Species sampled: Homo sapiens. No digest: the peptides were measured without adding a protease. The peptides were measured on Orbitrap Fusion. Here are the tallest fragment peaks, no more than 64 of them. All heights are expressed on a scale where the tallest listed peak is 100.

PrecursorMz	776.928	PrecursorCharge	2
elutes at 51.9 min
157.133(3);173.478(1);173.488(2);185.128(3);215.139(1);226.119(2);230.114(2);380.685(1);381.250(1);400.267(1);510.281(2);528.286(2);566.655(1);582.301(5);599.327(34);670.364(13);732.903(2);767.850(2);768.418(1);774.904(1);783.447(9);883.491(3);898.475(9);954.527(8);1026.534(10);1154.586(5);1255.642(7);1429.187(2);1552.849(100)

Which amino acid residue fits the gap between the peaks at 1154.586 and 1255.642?
The gap comes to 101.056. The residue that fits is threonine (T), residue mass 101.048.

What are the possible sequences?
{"ALITQQDLAPQQRA": "99%"}

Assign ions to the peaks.
599.327  y5
670.364  y6
783.447  y7
898.475  y8
1026.534  y9
1154.586  y10
1255.642  y11
185.128  b2
883.491  b8
954.527  b9
582.301  y5-NH3
381.250  b4-H2O
157.133  a2
768.418  precursor-NH3++
1552.849  precursor
215.139  int(IT)
226.119  int(PQ)
230.114  int(TQ)
510.281  int(PQQR)

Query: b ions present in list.
b2, b8 and b9.